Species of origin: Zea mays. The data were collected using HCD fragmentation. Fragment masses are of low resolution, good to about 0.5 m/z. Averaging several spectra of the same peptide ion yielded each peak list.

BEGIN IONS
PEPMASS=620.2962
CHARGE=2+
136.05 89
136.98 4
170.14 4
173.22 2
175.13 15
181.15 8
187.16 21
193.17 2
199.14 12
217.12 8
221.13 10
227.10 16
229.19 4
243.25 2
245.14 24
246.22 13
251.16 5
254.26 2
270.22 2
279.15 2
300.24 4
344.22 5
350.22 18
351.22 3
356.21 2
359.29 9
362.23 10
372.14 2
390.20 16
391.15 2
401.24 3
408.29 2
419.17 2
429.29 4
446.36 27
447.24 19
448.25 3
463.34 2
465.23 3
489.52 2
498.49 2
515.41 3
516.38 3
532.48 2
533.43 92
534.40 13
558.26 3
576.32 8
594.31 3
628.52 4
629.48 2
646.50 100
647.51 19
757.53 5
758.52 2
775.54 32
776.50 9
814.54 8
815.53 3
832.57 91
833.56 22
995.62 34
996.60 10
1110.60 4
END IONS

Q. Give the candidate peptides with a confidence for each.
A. EDYGELSSIAR, probability 99%

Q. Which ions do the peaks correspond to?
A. [(136.05, "imm Y"), (175.13, "y1"), (217.12, "a2"), (227.10, "b2-H2O"), (229.19, "y2-NH3"), (245.14, "b2"), (246.22, "y2"), (359.29, "y3"), (390.20, "b3-H2O"), (408.29, "b3"), (429.29, "y4-NH3"), (446.36, "y4"), (465.23, "b4"), (498.49, "y9²⁺"), (515.41, "y5-H2O"), (533.43, "y5"), (534.40, "y5 13C"), (576.32, "b5-H2O"), (594.31, "b5"), (628.52, "y6-H2O"), (646.50, "y6"), (647.51, "y6 13C"), (757.53, "y7-H2O"), (775.54, "y7"), (776.50, "y7 13C"), (814.54, "y8-H2O"), (832.57, "y8"), (833.56, "y8 13C"), (995.62, "y9"), (996.60, "y9 13C"), (1110.60, "y10")]